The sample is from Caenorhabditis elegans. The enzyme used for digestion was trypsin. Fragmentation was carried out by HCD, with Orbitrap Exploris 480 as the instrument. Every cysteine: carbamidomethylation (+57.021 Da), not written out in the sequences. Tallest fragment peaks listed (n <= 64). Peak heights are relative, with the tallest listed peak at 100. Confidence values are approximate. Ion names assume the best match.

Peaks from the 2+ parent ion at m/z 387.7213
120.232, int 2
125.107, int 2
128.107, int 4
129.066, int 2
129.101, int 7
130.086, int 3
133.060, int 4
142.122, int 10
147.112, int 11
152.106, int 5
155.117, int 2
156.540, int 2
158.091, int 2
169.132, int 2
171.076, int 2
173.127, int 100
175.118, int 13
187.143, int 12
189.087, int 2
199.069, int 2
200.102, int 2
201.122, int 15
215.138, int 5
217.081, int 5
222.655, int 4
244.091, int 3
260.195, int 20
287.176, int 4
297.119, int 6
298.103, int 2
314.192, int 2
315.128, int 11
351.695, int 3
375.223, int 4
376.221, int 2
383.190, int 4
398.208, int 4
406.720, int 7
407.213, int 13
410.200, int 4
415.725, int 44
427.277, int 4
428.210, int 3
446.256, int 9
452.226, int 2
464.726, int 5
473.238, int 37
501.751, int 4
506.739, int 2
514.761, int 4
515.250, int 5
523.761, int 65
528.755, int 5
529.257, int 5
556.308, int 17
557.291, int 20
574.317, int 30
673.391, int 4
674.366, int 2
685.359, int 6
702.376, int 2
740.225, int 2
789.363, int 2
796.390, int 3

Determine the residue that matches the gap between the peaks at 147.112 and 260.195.
Gap 113.083: leucine or isoleucine (L/I), residue mass 113.084.

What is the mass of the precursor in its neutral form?
Taking the proton mass 1.00728 off the m/z and then multiplying by 2 gives 773.428 Da.

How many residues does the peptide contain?
Peptide length = 7 residues.

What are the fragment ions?
  173.127 a2
  574.317 y5
  557.291 y5-NH3
  260.195 y2
  556.308 y5-H2O
  201.122 b2
  315.128 int. QAD
  147.112 y1
  446.256 y4
  129.101 y1-H2O
  515.250 b5
  375.223 y3
  673.391 y6
  383.190 b4-NH3
  428.210 int. QADI
  130.086 y1-NH3
  200.102 int. QA

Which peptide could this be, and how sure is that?
- TVQADIK (99%)

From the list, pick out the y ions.
y1, y2, y3, y4, y5 and y6.

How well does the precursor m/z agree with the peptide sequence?
-0.3 ppm, based on a calculated m/z of 387.7214.